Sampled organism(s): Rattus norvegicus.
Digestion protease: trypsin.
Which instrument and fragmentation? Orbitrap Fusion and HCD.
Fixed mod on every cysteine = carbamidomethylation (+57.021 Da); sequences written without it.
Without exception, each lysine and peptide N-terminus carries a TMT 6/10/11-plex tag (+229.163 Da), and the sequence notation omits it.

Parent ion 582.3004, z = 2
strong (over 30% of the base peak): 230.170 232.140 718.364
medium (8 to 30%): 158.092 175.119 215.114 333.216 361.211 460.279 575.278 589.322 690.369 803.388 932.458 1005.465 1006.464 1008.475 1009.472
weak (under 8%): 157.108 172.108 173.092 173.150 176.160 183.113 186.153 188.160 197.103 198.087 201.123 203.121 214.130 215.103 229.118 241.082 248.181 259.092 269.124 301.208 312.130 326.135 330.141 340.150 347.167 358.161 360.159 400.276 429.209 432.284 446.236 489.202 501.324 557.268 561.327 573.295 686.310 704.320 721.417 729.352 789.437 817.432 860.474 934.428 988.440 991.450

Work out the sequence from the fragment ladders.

With a charge of 2+, the precursor at m/z 582.3004 amounts to 1162.586 Da as a neutral molecule.

y series, read from the C-terminus, starting from water plus a proton (19.018):
y1 175.119: +156.101 = R
y2 232.140: +57.021 = G
y3 347.167: +115.027 = D
y4 446.236: +99.069 = V
y5 575.278: +129.042 = E
y6 704.320: +129.042 = E
y7 803.388: +99.068 = V
Taking the last y ion from MH+ leaves 360.21 = M with the terminal +229.16

b ladder, read from the N-terminal end, beginning with a proton (1.007):
b1 361.211: +360.204 = M with the terminal +229.16
b2 460.279: +99.068 = V
b3 589.322: +129.043 = E
b4 718.364: +129.042 = E
b5 817.432: +99.068 = V
b6 932.458: +115.026 = D
Difference between MH+ less water and the last b ion: 213.12 = possibly G + R, or N + V (order not shown)

Spectrum assigned to MVEEVDGR (calc. 1162.586 Da).

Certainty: 0.99
Labelled peaks:
175.119 y1+
232.140 y2+
347.167 y3+
446.236 y4+
575.278 y5+
704.320 y6+
803.388 y7+
361.211 b1+
460.279 b2+
589.322 b3+
718.364 b4+
817.432 b5+
932.458 b6+
157.108 y1-H2O+
158.092 y1-NH3+
214.130 y2-H2O+
215.114 y2-NH3+
330.141 y3-NH3+
429.209 y4-NH3+
557.268 y5-H2O+
686.310 y6-H2O+
333.216 a1+
432.284 a2+
561.327 a3+
690.369 a4+
789.437 a5+
573.295 prec-H2O++
201.123 internal VE-CO
215.103 internal VD
229.118 internal VE
241.082 internal EE-H2O
259.092 internal EE
340.150 internal VEE-H2O
358.161 internal VEE
230.170 tag ion